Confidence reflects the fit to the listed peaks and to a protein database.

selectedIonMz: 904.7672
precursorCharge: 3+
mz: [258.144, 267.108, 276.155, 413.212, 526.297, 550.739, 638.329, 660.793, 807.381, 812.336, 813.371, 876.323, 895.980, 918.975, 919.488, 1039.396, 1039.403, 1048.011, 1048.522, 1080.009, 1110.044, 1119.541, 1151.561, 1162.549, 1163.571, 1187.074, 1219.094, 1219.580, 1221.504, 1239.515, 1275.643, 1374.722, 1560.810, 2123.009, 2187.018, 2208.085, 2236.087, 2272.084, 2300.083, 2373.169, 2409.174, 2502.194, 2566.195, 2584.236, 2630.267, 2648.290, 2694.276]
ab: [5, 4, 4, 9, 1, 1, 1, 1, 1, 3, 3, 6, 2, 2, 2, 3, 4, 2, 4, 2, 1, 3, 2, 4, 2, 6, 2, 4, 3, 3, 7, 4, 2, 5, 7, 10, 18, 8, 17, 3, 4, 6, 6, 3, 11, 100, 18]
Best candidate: none found
Neutral mass: 2711.280 Da

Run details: The sample was sourced from Homo sapiens. Sample details: material: cerebrospinal fluid. Digestion was done with trypsin. The measurements were made on Q Exactive. Peaks come from MaxQuant's processed lists, in which most multiply charged fragments are given as 1+.